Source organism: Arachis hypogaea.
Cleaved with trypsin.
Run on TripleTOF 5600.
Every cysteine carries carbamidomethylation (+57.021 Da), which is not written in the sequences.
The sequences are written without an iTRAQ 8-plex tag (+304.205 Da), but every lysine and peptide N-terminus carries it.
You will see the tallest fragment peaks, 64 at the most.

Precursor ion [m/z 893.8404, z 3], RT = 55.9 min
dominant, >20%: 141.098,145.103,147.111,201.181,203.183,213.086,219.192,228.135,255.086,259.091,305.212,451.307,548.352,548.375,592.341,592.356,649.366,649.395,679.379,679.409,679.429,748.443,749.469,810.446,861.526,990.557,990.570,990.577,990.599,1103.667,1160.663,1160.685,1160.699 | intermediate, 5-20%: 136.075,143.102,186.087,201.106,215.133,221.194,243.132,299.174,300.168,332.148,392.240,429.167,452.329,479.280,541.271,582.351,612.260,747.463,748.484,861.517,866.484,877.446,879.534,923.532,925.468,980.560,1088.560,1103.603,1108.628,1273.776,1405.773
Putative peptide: SSIGVLELGILNAQGLMPMK (99%)
Modifications: only the fixed ones | Calculated mass: 2678.5324 Da | Mass error: -12.3 ppm | Matched intensity: 30% | Backbone bonds with an ion: 15 of 19 | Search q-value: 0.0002 | Measured neutral mass: 2678.499 Da
Peak identities:
  679.409 y(3)
  748.443 b(5)
  861.526 b(6)
  990.577 b(7)
  810.446 y(4)
  592.356 b(3)
  305.212 cleaved tag
  1160.685 b(9)
  1103.667 b(8)
  479.280 b(2)
  582.351 y(2)
  980.560 y(6)
  923.532 y(5)
  392.240 b(1)
  1108.628 y(7)
  1273.776 b(10)